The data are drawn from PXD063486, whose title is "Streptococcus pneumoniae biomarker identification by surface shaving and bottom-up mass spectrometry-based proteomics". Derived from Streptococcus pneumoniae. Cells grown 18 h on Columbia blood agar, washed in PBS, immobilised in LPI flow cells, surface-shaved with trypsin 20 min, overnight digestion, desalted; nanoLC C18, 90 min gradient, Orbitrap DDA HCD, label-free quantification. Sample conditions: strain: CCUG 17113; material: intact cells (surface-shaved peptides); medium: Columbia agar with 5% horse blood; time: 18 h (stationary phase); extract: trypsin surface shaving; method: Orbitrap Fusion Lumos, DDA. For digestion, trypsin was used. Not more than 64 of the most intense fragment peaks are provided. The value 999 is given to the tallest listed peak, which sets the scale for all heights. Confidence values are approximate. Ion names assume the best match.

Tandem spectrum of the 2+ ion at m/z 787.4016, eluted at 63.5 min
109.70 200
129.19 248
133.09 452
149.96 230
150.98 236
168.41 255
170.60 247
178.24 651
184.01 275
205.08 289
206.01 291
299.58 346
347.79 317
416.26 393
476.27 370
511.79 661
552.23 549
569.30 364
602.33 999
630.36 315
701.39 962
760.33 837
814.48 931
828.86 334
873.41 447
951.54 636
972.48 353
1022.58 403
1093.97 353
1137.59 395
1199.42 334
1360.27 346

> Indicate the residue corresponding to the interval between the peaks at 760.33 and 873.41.
Delta = 113.08; match: leucine or isoleucine (L/I) (residue mass 113.08).

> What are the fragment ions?
416.26  y4
602.33  y6 +GE
701.39  y7 +V
814.48  y8 +L
951.54  y9 +H
476.27  y9^2
1022.58  y10 +A
511.79  y10^2
1137.59  y11 +D
569.30  y11^2
552.23  b5
760.33  b7 +AH
873.41  b8 +L
972.48  b9 +V

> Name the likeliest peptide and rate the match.
(-17.03)-QPDLDAHLVGEGIAR (99%)

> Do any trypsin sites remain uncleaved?
None.